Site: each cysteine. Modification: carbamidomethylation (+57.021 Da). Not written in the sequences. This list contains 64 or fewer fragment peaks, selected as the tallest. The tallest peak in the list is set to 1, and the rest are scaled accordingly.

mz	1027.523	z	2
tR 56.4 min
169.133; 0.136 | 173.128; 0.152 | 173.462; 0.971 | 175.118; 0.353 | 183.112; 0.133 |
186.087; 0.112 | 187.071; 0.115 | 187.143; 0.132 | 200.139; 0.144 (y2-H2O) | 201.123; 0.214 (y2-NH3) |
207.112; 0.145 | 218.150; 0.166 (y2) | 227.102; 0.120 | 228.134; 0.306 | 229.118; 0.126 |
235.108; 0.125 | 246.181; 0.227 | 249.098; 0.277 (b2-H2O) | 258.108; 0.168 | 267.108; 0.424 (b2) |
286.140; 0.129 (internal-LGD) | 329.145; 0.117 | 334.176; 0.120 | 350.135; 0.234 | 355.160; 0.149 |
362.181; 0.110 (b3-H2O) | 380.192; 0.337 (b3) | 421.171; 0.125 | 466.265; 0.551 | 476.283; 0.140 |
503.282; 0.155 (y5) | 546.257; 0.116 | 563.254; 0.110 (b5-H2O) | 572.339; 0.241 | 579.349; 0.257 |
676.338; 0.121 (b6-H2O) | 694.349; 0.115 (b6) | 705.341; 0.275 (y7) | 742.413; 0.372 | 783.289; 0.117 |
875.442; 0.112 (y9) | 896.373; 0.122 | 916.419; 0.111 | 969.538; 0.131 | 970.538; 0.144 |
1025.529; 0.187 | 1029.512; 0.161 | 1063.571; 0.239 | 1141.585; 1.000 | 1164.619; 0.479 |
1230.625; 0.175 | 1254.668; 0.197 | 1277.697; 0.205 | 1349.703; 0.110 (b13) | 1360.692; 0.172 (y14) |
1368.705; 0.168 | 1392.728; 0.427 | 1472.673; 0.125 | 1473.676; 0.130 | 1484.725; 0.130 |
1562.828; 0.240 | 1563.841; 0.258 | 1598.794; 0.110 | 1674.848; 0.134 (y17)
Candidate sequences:
  EHLSNLGDSLLAVSDGEVAK, probability 0.90
PTMs: none | Chemical formula: C87H144N24O33 | Calculated monoisotopic mass: 2053.0328 Da | Bonds covered: 7 of 19

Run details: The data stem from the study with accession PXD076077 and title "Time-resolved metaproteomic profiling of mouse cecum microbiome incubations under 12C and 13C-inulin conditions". Proteins were proteolysed with trypsin. Acquisition details: instrument Orbitrap Fusion, fragmentation HCD.